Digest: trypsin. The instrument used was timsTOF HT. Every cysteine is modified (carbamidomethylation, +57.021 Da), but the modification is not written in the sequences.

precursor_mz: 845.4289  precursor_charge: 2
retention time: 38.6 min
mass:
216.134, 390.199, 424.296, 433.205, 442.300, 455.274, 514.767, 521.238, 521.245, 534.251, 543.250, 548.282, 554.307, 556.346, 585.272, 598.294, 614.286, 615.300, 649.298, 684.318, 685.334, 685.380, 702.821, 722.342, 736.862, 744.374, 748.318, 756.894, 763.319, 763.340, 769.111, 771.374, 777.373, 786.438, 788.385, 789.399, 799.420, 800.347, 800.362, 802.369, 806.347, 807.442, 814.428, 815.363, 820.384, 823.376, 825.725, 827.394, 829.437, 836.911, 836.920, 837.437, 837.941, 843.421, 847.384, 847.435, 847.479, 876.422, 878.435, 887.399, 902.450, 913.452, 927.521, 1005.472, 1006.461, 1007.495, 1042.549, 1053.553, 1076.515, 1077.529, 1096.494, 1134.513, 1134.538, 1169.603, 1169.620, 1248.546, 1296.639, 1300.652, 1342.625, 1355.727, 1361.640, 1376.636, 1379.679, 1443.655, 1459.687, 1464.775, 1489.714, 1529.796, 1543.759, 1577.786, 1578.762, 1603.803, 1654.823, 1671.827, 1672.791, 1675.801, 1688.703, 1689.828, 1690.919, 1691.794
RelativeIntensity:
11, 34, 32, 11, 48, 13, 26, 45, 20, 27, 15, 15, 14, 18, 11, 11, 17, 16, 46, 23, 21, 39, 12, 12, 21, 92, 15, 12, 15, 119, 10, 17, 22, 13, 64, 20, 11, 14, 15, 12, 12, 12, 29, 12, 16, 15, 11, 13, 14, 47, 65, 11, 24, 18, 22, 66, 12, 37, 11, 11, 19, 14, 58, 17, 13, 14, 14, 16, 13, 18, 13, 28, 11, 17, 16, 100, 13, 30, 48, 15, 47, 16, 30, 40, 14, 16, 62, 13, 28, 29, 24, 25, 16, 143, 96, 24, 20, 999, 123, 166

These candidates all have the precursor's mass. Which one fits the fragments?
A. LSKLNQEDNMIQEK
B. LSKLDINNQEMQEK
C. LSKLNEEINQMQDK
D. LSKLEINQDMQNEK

Which one? C, LSKLNEEINQMQDK.

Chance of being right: 0.99
Fragment matches: 390.199 (y(3)+), 521.238 (y(4)+), 649.298 (y(5)+), 763.340 (y(6)+), 876.422 (y(7)+), 1005.472 (y(8)+), 1134.513 (y(9)+), 1248.546 (y(10)+), 1361.640 (y(11)+), 1489.714 (y(12)+), 442.300 (b(4)+), 556.346 (b(5)+), 685.380 (b(6)+), 814.428 (b(7)+), 927.521 (b(8)+), 1169.620 (b(10)+), 1300.652 (b(11)+), 1543.759 (b(13)+), 736.862 (y(12)-NH3++), 424.296 (b(4)-H2O+), 786.438 (a(7)+), 836.911 (precursor-NH3++)